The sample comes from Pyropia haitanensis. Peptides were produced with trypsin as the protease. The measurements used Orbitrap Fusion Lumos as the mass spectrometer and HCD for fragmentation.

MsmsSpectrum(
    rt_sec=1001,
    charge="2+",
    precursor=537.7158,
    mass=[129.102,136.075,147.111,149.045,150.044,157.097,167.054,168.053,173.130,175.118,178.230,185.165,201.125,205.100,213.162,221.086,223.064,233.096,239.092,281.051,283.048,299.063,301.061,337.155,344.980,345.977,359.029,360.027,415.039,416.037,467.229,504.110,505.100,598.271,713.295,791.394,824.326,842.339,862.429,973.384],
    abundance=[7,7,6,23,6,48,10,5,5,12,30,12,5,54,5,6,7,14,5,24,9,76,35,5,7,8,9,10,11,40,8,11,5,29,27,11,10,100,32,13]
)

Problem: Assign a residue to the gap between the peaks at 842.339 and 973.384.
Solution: The peaks are 131.045 apart, matching methionine (M) with residue mass 131.040.

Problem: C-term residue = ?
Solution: Arginine [R].

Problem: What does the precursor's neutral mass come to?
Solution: By the relation M = (m/z − 1.00728) × 2, M is 1073.417 Da.

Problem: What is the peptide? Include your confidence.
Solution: TMEDMYER
Chance of being right: 0.99
Also possible: none

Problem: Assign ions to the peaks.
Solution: y1 (175.118), y3 (467.229), y4 (598.271), y5 (713.295), y6 (842.339), y7 (973.384), b2 (233.096), y6-H2O (824.326), a2 (205.100), imm. Y (136.075)

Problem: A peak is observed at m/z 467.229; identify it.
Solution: The peak at m/z 467.229 belongs to y3, i.e. the last 3 residues (YER), charge 1+.

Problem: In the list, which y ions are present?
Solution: y1, y3, y4, y5, y6 and y7.

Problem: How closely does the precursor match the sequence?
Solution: Using the theoretical m/z of 537.7152, one obtains an error of +1.2 ppm.

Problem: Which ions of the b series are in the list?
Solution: b2.